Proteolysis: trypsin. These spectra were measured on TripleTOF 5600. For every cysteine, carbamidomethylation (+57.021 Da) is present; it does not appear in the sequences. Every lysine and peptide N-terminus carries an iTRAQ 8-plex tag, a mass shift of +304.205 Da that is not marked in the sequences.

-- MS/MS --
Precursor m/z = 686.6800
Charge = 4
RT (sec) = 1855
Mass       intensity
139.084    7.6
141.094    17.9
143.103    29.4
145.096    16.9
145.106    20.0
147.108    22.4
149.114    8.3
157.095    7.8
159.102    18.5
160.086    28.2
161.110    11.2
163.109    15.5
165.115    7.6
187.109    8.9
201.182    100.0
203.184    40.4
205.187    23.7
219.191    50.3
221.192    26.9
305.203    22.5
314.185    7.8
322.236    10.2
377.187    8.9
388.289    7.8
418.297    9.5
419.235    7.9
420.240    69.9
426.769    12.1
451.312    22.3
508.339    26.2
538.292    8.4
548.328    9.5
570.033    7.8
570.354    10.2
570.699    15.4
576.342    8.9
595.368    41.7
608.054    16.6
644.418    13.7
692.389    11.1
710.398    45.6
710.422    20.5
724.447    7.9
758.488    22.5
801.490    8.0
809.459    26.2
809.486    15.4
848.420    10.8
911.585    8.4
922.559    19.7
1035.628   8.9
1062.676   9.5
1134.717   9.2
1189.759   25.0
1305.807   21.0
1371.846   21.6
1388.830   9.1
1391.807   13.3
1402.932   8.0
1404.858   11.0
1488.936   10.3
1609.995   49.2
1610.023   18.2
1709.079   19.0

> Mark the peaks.
y1 +K 451.31, y2 +G 508.34, y3 +S 595.37, y4 +D 710.40, y5 +V 809.46, y6 +I 922.56, y7 +I 1035.63, y8 +V 1134.72, b1 +D 420.24, b2++ +K 426.77, b4 +PL 1062.68, b6 +KD 1610.00, b7 +V 1709.08, b7+++ 570.35, b8++ +I 911.59, b8+++ 608.05, y4-H2O 692.39

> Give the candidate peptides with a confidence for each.
DKPLKDVIIVDSGK (prob. 99%)

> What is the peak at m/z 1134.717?
The signal at m/z 1134.717 is annotated y8: the last 8 residues (VIIVDSGK), charge 1+.